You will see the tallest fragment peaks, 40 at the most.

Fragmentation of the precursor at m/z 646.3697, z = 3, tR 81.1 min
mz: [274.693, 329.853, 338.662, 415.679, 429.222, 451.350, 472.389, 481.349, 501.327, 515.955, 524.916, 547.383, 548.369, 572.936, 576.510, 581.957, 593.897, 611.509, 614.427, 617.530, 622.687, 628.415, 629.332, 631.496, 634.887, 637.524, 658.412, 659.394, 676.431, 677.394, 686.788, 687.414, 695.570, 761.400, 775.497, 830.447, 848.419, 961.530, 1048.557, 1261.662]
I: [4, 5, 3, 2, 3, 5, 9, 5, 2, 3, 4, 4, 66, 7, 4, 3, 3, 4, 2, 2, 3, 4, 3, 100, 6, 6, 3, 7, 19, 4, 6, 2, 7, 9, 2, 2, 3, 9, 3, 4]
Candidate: (+304.21)-NQDVSISNVQPK(+304.21)
Probability: 99%
Formula: C71[13C]14H143N19[15N]4O27 | Monoisotopic mass: 1936.0875 Da | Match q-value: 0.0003 | Observed mass: 1936.087 Da | Order taken from the database: N1-V4, S5-I6, P11-K12
Peak annotations: 548.37 y2 +PK(+304.21), 274.69 y2 2+, 676.43 y3 +Q, 775.50 y4 +V, 761.40 b4, 961.53 b6 +SI, 1048.56 b7 +S, 1261.66 b9 +NV, 658.41 y3-H2O, 659.39 y3-NH3, 830.45 b5-H2O

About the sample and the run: The biological source of the sample is Homo sapiens. Sample conditions: strain: HEK293; material: streptavidin pulldown of cell lysate; extract: biotinylated proteins (BASU proximity labelling, streptavidin enrichment); mixed conditions: ZIKV sfRNA-BoxB or control RNA motif, Zika virus or mock infection. Proteins were subjected to digestion with trypsin. Peptides were fragmented with CID and the spectra were recorded on Q Exactive HF.